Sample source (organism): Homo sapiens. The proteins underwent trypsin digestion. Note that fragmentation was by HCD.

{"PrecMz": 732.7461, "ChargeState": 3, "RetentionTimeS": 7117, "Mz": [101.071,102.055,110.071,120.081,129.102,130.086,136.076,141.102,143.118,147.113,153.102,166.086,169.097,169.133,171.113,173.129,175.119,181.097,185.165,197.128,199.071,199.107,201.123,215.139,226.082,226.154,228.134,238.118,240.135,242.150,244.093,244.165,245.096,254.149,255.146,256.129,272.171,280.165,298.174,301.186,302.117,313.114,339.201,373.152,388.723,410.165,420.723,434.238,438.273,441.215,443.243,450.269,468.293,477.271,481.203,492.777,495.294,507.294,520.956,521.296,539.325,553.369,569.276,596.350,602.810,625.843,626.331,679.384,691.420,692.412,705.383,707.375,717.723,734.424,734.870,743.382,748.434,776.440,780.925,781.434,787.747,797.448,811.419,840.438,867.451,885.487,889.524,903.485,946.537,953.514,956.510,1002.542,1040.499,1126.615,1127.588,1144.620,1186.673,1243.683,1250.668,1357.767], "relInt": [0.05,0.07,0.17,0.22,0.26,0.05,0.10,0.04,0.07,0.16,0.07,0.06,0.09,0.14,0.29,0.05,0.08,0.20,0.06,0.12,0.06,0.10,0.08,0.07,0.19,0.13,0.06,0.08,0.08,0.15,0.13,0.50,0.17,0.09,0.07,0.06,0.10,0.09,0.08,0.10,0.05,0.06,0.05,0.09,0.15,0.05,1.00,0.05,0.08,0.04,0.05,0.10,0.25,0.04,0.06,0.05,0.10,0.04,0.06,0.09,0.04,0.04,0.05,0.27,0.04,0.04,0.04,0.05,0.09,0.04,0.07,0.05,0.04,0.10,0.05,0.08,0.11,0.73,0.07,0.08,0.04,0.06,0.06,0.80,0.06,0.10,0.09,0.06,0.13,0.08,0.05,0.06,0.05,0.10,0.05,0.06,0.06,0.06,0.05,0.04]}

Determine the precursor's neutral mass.
Applying (m/z − 1.00728) × 3 yields 2195.216 Da.

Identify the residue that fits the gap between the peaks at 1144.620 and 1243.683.
The match is valine (V): gap 99.063, residue mass 99.068.

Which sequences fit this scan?
#1 VAAPVGPVGPTPTVLPM[+15.9949]GAPVPR - 0.99

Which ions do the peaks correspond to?
143.118 is a(2); 153.102 is b(2)-18; 171.113 is b(2); 175.119 is y(1); 238.118 is internal GPT-18; 240.135 is internal AAP; 242.150 is b(3); 254.149 is internal PVG; 255.146 is y(2)-17; 256.129 is internal GPT; 272.171 is y(2); 280.165 is internal PTV-18; 298.174 is internal PTV; 302.117 is internal PM[+15.9949]G; 339.201 is b(4); 373.152 is internal PM[+15.9949]GA; 388.723 is y(8)-64^2+; 420.723 is y(8)^2+; 438.273 is b(5); 450.269 is internal PVGPV; 468.293 is y(4); 477.271 is y(9)^2+; 495.294 is b(6); 507.294 is internal PVGPVG; 539.325 is y(5); 569.276 is internal PM[+15.9949]GAPV; 596.350 is y(6); 625.843 is y(12)^2+; 679.384 is y(7)-64; 691.420 is b(8); 743.382 is y(7); 748.434 is b(9); 776.440 is y(8)-64; 840.438 is y(8); 889.524 is y(9)-64; 946.537 is b(11); 953.514 is y(9); 1126.615 is b(13)-18; 1144.620 is b(13); 1243.683 is b(14); 1250.668 is y(12)

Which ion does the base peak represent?
m/z 420.723: y(8)^2+, the last 8 residues (PMGAPVPR), charge 2+.